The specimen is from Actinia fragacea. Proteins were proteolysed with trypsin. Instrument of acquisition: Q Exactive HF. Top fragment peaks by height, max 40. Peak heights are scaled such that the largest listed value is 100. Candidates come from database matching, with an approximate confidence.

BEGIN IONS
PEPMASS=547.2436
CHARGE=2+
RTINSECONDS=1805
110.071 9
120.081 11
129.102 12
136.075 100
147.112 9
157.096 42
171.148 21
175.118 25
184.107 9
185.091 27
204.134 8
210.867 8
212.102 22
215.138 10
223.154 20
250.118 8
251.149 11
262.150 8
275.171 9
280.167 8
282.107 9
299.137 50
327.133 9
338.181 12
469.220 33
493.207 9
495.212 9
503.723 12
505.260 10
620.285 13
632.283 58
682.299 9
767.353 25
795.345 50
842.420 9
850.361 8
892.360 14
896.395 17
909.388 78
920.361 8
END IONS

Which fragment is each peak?
175.12 y_1 +R, 338.18 y_2 +Y, 469.22 y_3 +M, 632.28 y_4 +Y, 795.35 y_5 +Y, 909.39 y_6 +N, 503.72 y_7^2+ +P, 185.09 b_2 +SP, 299.14 b_3 +N, 892.36 y_6-NH3, 495.21 y_7-NH3^2+, 282.11 b_3-NH3, 157.10 a_2, 184.11 int(PN-CO), 212.10 int(PN), 327.13 int(YY), 136.08 imm Y

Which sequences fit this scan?
* SPNYYMYR | 99%

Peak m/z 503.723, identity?
The peak at m/z 503.723 is assigned to y_7^2+, which represents the last 7 residues (PNYYMYR), charge 2+.

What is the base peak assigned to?
m/z 136.075, ion imm Y, the immonium ion of tyrosine.